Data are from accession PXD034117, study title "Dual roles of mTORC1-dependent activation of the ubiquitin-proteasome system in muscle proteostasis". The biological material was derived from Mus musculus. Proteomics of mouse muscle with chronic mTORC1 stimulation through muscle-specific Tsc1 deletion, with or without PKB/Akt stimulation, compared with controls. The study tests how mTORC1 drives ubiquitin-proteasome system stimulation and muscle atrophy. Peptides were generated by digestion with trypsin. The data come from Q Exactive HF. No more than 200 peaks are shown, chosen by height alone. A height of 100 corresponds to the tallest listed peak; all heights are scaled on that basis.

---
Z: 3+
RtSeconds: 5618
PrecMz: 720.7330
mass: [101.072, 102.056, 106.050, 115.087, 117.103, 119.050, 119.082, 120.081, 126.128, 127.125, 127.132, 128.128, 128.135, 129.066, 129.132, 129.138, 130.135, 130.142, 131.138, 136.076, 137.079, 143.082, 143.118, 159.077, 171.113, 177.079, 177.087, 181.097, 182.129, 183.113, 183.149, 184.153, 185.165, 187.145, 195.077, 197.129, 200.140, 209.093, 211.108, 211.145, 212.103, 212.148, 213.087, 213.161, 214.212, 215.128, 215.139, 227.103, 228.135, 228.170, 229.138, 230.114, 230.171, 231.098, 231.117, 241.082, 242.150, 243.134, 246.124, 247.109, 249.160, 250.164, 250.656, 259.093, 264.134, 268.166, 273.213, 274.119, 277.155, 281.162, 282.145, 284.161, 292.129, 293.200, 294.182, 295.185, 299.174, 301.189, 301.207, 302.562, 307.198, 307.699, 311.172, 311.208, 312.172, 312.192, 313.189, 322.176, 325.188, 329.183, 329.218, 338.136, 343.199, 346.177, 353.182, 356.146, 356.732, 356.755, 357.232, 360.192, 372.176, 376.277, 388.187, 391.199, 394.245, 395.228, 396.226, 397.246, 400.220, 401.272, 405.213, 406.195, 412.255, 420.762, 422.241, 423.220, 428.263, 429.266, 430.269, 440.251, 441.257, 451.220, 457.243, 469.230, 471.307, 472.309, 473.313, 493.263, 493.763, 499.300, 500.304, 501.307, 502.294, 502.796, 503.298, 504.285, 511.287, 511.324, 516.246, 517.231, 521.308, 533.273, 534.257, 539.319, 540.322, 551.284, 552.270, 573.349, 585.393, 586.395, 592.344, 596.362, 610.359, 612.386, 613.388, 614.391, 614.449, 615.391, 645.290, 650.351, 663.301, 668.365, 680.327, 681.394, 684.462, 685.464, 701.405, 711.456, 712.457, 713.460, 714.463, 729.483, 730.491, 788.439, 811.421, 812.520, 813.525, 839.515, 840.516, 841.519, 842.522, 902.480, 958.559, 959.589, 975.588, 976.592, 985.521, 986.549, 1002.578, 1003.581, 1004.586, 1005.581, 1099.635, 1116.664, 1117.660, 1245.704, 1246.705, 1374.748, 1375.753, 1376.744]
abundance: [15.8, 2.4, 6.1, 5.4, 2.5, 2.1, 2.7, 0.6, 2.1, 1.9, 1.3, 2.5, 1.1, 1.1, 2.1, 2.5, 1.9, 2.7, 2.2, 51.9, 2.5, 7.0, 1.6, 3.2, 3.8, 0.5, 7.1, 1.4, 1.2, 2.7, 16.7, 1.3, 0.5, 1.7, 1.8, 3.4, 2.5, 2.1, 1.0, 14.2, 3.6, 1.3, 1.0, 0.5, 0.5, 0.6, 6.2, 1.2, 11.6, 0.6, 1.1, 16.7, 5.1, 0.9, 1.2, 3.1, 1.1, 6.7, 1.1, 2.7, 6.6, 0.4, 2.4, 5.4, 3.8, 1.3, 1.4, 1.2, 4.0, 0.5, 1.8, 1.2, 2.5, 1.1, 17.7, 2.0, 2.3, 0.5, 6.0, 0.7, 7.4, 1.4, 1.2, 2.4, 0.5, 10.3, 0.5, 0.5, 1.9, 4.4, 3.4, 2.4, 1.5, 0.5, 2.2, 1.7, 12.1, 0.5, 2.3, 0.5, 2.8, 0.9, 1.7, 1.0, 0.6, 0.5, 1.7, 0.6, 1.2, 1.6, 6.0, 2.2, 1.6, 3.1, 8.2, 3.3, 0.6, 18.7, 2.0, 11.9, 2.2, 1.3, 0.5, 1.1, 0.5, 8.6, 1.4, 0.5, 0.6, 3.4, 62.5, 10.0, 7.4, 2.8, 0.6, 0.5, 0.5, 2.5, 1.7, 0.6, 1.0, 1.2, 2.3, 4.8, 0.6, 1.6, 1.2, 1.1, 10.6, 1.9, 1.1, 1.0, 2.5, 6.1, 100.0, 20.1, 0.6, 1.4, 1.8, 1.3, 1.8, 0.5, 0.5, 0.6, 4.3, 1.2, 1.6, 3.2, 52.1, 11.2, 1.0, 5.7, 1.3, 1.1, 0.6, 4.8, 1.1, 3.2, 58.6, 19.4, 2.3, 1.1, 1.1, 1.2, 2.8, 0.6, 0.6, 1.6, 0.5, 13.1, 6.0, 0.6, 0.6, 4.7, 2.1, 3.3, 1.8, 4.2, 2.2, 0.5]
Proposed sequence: (tmt)-AQALVQYLEEPLTQVAAS (0.99)
Elemental formula: C94[13C]4H159N22[15N]O31
Monoisotopic mass: 2159.1677 Da
Precursor error: +4.4 ppm
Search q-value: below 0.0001
Protein match: Ragulator complex protein LAMTOR2 (Lamtor2, Q9JHS3)
Position in protein: 108-125
Measured neutral mass: 2159.177 Da
Residues whose order the peaks leave open: P11-A16
Fragment matches:
613.388 b(4)
500.304 b(3)
840.516 b(6)
712.457 b(5)
136.076 imm. Y
614.391 b(4) 13C
841.519 b(6) 13C
429.266 b(2)
294.182 int(PLT-18)
183.149 int(PL-28)
230.114 y(3)-18
101.072 imm. Q
211.145 int(PL)
1003.581 b(7)
440.251 int(PLTQ)
228.135 int(VQ)
713.460 b(5) 13C
585.393 a(4)
312.192 int(PLT)
501.307 b(3) 13C
472.309 a(3)
177.087 y(2)
143.082 int(AA)
243.134 int(LE)
249.160 int(YL-28)
215.139 int(LT)
106.050 y(1)
1004.586 b(7) 13C
301.207 b(1)
405.213 int(QYL)
259.093 int(EE)
115.087 int(AA-28)
230.171 tag ion
812.520 a(6)
539.319 int(PLTQV)
1116.664 b(8)
329.183 y(4)-18
684.462 a(5)
1374.748 b(10)
277.155 int(YL)
171.113 int(VA)
264.134 int(QY-28)
197.129 int(LT-18)
1245.704 b(9)
159.077 y(2)-18
241.082 int(EE-18)
372.176 int(LEE)
975.588 a(7)
130.142 reporter ion
137.079 imm. Y 13C
129.138 reporter ion
610.359 int(PLTQVA)
292.129 int(QY)
128.128 reporter ion
200.140 int(VQ-28)
102.056 imm. E
338.136 int(EEP-18)
299.174 int(QVA)
534.257 int(QYLE)
842.522 b(6) 13C2
1375.753 b(10) 13C
441.257 int(PLTQ) 13C
406.195 int(YLE)
131.138 reporter ion
209.093 int(EP-18)
1117.660 b(8) 13C
129.132 reporter ion
126.128 reporter ion
430.269 b(2) 13C
295.185 int(PLT-18) 13C
127.125 reporter ion
130.135 reporter ion
325.188 int(LTQ-18)
586.395 a(4) 13C
1246.705 b(9) 13C
187.145 int(LT-28)
388.187 int(YLE-18)
356.146 int(EEP)
401.272 a(2)
412.255 int(QALV)
986.549 b(7)-17
143.118 int(VA-28)
343.199 int(LTQ)
473.313 a(3) 13C
615.391 b(4) 13C2
273.213 a(1)
127.132 reporter ion
212.148 int(PL) 13C
184.153 int(PL-28) 13C
227.103 int(EP)
685.464 a(5) 13C
231.117 y(3)-18 13C
400.220 int(TQVA)
469.230 int(LEEP)
242.150 int(VAA)
229.138 int(VQ) 13C
128.135 reporter ion
813.525 a(6) 13C
714.463 b(5) 13C2
391.199 int(VQY)
596.362 b(4)-17
231.098 int(EE-28)
1005.581 b(7) 13C2
976.592 a(7) 13C
540.322 int(PLTQV) 13C
1099.635 b(8)-17
185.165 int(LV-28)
457.243 y(5)-18
504.285 int(LVQY)
213.161 int(LV)
313.189 int(QAL)
250.164 int(YL-28) 13C